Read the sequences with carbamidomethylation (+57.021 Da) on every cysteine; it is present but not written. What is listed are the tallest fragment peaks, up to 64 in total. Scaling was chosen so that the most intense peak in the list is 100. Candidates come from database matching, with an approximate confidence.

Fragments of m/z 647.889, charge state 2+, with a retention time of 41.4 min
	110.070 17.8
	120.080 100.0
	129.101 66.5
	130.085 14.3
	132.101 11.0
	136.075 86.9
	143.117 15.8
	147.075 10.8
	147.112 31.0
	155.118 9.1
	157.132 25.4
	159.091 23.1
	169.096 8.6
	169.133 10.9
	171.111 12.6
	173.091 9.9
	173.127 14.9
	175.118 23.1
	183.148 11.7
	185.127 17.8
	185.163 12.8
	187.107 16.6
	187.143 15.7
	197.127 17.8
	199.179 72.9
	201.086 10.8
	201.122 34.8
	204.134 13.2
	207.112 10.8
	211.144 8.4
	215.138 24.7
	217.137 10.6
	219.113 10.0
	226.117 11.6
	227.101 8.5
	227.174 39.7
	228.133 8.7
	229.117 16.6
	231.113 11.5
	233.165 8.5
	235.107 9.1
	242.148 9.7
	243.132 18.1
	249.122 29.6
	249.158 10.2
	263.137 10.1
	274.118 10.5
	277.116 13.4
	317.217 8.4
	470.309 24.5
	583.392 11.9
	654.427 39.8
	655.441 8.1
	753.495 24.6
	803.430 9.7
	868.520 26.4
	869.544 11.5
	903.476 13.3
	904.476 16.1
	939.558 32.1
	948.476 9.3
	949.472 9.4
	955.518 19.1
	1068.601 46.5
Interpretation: LLEADVALPVVR [confident]
Molecular formula: C59H103N15O17
Calculated monoisotopic mass: 1293.7656 Da
Explained intensity: 26%
Bond coverage: 8 of 11
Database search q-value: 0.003
Termini: one end was not made by the enzyme
Order not fixed by the main ion series: P9-V11
Assignments: 199.179 -> a2, 1068.601 -> y10, 654.427 -> y6, 227.174 -> b2, 939.558 -> y9, 868.520 -> y8, 753.495 -> y7, 470.309 -> y4, 175.118 -> y1, 583.392 -> y5

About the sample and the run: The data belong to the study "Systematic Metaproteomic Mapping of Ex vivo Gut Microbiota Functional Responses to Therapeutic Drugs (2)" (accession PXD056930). Recorded for this sample: organism: human gut metagenome; material: feces (ex vivo cultured gut microbiota). The protease here was trypsin. Acquisition details: instrument Orbitrap Exploris 480, fragmentation HCD.